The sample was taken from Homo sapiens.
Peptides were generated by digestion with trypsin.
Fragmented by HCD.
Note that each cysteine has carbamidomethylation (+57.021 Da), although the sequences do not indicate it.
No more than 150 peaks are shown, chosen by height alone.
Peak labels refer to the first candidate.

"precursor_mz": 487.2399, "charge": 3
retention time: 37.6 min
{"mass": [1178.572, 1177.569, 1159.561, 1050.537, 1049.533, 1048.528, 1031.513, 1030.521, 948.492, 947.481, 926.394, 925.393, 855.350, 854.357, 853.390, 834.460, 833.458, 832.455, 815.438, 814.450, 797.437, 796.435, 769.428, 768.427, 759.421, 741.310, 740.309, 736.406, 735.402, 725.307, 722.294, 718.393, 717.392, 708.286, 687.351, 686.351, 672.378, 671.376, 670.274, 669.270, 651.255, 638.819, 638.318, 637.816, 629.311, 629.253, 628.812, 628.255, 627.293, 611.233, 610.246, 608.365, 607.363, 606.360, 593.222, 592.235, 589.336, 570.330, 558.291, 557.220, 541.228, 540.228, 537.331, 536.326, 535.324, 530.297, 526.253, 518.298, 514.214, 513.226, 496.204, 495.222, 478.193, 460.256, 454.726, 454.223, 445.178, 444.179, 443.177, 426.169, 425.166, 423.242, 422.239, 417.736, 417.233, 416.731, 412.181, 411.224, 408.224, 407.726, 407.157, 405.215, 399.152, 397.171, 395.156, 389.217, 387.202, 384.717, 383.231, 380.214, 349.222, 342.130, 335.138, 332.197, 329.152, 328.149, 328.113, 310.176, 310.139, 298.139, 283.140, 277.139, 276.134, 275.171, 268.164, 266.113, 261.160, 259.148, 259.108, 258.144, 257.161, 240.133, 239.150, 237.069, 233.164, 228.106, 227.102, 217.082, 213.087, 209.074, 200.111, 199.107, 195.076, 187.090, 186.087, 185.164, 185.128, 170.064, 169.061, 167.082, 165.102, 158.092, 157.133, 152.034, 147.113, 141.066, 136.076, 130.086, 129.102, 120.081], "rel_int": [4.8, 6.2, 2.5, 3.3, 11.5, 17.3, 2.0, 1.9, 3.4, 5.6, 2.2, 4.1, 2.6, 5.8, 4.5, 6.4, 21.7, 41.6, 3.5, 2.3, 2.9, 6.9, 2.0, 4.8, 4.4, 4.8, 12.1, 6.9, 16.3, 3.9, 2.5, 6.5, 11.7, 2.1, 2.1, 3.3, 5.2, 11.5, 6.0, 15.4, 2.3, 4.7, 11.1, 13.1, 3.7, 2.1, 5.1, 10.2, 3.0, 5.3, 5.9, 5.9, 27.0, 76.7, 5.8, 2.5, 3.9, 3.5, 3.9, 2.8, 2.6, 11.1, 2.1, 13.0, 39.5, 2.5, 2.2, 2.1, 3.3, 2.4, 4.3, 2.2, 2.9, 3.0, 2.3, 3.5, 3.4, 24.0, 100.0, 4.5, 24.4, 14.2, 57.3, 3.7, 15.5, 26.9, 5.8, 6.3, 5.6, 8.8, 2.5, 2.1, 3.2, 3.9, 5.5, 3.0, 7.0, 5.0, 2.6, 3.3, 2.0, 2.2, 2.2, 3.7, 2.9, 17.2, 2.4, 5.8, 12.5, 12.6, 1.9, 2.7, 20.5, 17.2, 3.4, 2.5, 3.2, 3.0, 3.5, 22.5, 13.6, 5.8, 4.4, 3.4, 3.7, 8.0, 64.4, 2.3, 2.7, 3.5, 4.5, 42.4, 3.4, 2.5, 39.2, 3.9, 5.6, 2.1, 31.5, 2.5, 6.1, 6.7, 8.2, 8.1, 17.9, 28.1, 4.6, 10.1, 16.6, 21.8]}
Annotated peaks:
* 147.11 = y1
* 275.17 = y2
* 422.24 = y3
* 535.32 = y4
* 268.16 = y4++
* 606.36 = y5
* 735.40 = y6
* 832.46 = y7
* 416.73 = y7++
* 947.48 = y8
* 1048.53 = y9
* 1177.57 = y10
* 637.82 = y11++
* 186.09 = b2
* 283.14 = b3
* 412.18 = b4
* 513.23 = b5
* 628.26 = b6
* 725.31 = b7
* 854.36 = b8
* 925.39 = b9
* 129.10 = y1-H2O
* 130.09 = y1-NH3
* 257.16 = y2-H2O
* 258.14 = y2-NH3
* 405.22 = y3-NH3
* 518.30 = y4-NH3
* 589.34 = y5-NH3
* 717.39 = y6-H2O
* 814.45 = y7-H2O
* 407.73 = y7-H2O++
* 1030.52 = y9-H2O
* 1159.56 = y10-H2O
* 628.81 = y11-H2O++
* 169.06 = b2-NH3
* 266.11 = b3-NH3
* 395.16 = b4-NH3
* 495.22 = b5-H2O
* 496.20 = b5-NH3
* 610.25 = b6-H2O
* 611.23 = b6-NH3
* 708.29 = b7-NH3
* 158.09 = a2
* 157.13 = internal-AL-CO
* 185.13 = internal-AL
* 199.11 = internal-PE-CO
* 213.09 = internal-DP
* 217.08 = internal-TD
* 227.10 = internal-PE
* 233.16 = internal-LF-CO
* 261.16 = internal-LF
* 276.13 = internal-FQ
* 298.14 = internal-PEA
* 310.14 = internal-PET-H2O
* 328.15 = internal-PET
* 332.20 = internal-ALF
* 342.13 = internal-DPE
* 389.22 = internal-LFQ
* 411.22 = internal-PEAL
* 443.18 = internal-PETD
* 460.26 = internal-ALFQ
* 540.23 = internal-PETDP
* 558.29 = internal-PEALF
* 669.27 = internal-PETDPE
* 686.35 = internal-PEALFQ
* 120.08 = immonium F
* 170.06 = b2-NH3 iso1
* 187.09 = b2 iso1
* 200.11 = internal-PE-CO iso1
* 228.11 = internal-PE iso1
* 259.15 = y2-NH3 iso1
* 277.14 = internal-FQ iso1
* 329.15 = internal-PET iso1
* 408.22 = y7-H2O++ iso1
* 417.23 = y7++ iso1
* 417.74 = y7++ iso2
* 423.24 = y3 iso1
* 444.18 = internal-PETD iso1
* 536.33 = y4 iso1
* 537.33 = y4 iso2
* 541.23 = internal-PETDP iso1
* 607.36 = y5 iso1
* 608.37 = y5 iso2
* 629.25 = b6 iso1
* 629.31 = y11-H2O++ iso1
* 638.32 = y11++ iso1
* 638.82 = y11++ iso2
* 670.27 = internal-PETDPE iso1
* 687.35 = internal-PEALFQ iso1
* 718.39 = y6-H2O iso1
* 736.41 = y6 iso1
* 833.46 = y7 iso1
* 834.46 = y7 iso2
* 926.39 = b9 iso1
* 948.49 = y8 iso1
* 1049.53 = y9 iso1
* 1050.54 = y9 iso2
* 1178.57 = y10 iso1
Best hit: ANPETDPEALFQK (99%)
Chemical formula: C64H98N16O23
Calculated monoisotopic mass: 1458.6991 Da
Share of listed intensity explained: 82%
Backbone bonds with an ion: 11 of 12
Measured neutral mass: 1458.698 Da
Stretches of unproven order: A1-N2